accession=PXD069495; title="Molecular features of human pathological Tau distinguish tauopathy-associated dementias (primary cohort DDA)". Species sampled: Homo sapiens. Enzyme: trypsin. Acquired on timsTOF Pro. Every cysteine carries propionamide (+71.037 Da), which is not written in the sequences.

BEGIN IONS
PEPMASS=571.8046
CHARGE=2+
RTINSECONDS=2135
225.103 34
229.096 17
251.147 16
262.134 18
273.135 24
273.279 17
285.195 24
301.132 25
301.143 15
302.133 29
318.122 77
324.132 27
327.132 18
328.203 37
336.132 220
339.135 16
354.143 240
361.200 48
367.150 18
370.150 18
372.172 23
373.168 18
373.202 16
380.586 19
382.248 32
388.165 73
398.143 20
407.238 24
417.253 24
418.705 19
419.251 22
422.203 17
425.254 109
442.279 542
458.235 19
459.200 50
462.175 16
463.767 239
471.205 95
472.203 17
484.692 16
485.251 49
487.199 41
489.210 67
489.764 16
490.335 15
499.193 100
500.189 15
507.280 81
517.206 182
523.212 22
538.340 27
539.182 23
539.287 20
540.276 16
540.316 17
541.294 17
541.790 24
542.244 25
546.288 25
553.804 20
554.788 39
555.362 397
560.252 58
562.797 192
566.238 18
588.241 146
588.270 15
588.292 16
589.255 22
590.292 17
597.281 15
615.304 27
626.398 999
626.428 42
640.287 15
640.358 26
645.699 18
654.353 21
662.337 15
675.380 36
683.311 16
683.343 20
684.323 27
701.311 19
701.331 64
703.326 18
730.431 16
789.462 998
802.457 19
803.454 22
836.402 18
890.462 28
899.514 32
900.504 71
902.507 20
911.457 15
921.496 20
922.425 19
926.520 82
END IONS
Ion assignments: 442.279 y4, 555.362 y5, 626.398 y6, 789.462 y7, 926.520 y8, 463.767 y8++, 507.280 y9++, 354.143 b3, 517.206 b4, 588.241 b5, 701.331 b6, 911.457 b8, 328.203 y3-NH3, 425.254 y4-NH3, 538.340 y5-NH3, 336.132 b3-H2O, 499.193 b4-H2O, 683.311 b6-H2O, 489.210 a4, 562.797 prec-H2O++, 273.135 internal HY-CO, 301.132 internal HY, 370.150 internal SHY-H2O, 388.165 internal SHY, 459.200 internal SHYA, 485.251 internal HYAL
Sequences that fit:
1. ESHYALPLGR	high, 99%
Modified residues: none
Elemental formula: C51H79N15O15
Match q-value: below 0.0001
Precursor neutral mass: 1141.595 Da
Specificity: one end was not made by the enzyme